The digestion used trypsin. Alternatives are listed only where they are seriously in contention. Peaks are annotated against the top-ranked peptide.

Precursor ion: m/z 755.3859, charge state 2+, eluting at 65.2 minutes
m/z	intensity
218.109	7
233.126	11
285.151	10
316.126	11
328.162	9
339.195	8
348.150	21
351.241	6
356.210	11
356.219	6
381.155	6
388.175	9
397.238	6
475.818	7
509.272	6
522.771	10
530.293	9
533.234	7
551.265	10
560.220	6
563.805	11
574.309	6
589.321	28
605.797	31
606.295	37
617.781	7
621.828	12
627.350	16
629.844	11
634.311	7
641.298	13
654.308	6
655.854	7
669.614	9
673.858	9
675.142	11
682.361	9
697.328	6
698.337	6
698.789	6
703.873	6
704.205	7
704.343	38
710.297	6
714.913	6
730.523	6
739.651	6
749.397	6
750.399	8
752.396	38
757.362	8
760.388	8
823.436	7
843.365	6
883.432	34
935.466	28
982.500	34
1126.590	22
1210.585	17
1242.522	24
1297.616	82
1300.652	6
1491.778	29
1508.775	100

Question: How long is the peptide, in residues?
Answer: 13 residues.

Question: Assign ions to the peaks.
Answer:
m/z 589.321: y5+
m/z 752.396: y6+ +Y
m/z 883.432: y7+ +M
m/z 982.500: y8+ +V
m/z 1210.585: y10+ +PM
m/z 605.797: y10++
m/z 1297.616: y11+ +S
m/z 397.238: b4+
m/z 627.350: b6+ +MV
m/z 388.175: y3-NH3+
m/z 606.295: y10++ isotope

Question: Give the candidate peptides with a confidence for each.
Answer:
1. IVSPMVMYAITER	confident, 99%

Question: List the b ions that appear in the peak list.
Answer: b4 and b6.

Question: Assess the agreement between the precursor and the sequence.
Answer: m/z calculated: 755.3938. Resulting error: -10.5 ppm.

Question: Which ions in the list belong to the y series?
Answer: y5, y6, y7, y8, y10 and y11.

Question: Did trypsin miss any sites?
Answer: None.